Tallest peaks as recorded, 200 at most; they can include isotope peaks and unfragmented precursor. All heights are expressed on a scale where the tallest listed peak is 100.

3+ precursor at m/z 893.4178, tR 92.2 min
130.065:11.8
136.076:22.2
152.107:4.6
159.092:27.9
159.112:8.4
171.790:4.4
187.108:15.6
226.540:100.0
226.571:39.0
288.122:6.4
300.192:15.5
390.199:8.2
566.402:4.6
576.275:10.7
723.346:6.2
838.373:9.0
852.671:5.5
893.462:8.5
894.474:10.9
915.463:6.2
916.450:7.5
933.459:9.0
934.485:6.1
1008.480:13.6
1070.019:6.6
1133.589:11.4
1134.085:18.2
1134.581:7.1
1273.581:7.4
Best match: QKLDEYGVWTGETYGLDFWGDAK
Confidence in the match: 90%
Intensity explained: 29% | Bond coverage: 6 of 22 | Protein: Glycoside hydrolase family 92 protein (FOMPIDRAFT_131733, S8G2M2) | Position in protein: 245-267 | Measured neutral mass: 2677.232 Da | Residues the ladder does not order: Q1-V8, W9-Y14, G15-L16, G20-K23
Assigned peaks: 136.076 -> immonium Y, 159.092 -> immonium W, 390.199 -> y4, 576.275 -> y5, 723.346 -> y6, 838.373 -> y7, 915.463 -> b8-H2O, 916.450 -> b8-NH3, 933.459 -> b8, 1008.480 -> y9

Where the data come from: The sample is from Fomitopsis pinicola. Proteins were digested with trypsin. The data come from Orbitrap Exploris 480.